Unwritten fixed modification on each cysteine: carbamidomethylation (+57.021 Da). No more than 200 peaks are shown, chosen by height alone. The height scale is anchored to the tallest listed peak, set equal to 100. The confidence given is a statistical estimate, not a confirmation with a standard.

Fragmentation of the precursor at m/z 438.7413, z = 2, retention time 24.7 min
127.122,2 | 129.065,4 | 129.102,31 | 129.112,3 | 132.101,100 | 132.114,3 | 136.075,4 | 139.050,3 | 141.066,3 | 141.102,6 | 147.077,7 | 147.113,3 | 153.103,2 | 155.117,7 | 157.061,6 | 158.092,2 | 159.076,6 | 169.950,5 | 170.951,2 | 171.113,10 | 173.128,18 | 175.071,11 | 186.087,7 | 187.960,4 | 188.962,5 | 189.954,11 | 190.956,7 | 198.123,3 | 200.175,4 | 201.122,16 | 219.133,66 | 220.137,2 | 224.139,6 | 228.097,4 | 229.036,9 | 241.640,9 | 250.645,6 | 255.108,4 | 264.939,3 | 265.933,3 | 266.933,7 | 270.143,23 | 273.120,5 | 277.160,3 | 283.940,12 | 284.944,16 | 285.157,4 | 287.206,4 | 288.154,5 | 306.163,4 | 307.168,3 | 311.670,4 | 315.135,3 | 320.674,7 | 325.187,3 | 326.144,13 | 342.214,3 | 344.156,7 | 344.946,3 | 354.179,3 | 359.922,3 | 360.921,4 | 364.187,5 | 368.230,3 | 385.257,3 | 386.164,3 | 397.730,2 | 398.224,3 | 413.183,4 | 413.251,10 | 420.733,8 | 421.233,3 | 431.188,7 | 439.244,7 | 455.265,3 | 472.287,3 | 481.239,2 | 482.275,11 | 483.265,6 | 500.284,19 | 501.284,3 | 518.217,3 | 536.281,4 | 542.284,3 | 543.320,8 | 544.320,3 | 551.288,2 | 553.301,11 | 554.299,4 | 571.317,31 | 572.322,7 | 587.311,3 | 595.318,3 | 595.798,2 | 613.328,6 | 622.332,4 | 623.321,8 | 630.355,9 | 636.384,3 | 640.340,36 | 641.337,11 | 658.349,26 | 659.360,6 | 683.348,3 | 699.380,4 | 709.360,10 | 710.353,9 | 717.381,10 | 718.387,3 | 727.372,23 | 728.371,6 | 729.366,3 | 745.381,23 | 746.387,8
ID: KVNASASSL
Certainty: very high
PTMs: none; Calculated mass: 875.4712 Da; Intensity explained: 58%; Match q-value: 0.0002; Source protein: Fascin (FSCN1, Q16658); Measured neutral mass: 875.468 Da; Stretches of unproven order: K1-N3
Annotation:
132.101 → y1
141.066 → internal AS-H2O
147.077 → internal SS-CO
157.061 → internal SS-H2O
158.092 → internal NA-CO
159.076 → internal AS
175.071 → internal SS
186.087 → internal NA
198.123 → b4-H2O^2+
200.175 → a2
201.122 → y2-H2O
219.133 → y2
220.137 → y2 13C
241.640 → b5-H2O^2+
250.645 → b5^2+
255.108 → internal NAS-H2O
273.120 → internal NAS
277.160 → b6-H2O^2+
285.157 → internal VNA
288.154 → y3-H2O
306.163 → y3
320.674 → b7-H2O^2+
325.187 → b3-NH3
342.214 → b3
344.156 → internal NASA
364.187 → b8-H2O^2+
385.257 → a4
413.251 → b4
472.287 → a5
482.275 → b5-H2O
500.284 → b5
501.284 → b5 13C
543.320 → a6
544.320 → a6 13C
553.301 → b6-H2O
571.317 → b6
572.322 → b6 13C
630.355 → a7
640.340 → b7-H2O
658.349 → b7
717.381 → a8
718.387 → a8 13C
727.372 → b8-H2O
728.371 → b8-H2O 13C
745.381 → b8
746.387 → b8 13C

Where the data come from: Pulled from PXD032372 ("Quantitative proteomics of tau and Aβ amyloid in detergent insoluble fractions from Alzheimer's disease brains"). This sample is of Homo sapiens origin. The protease here was Lys-N. The spectra come from Orbitrap Eclipse, and fragmentation was by HCD.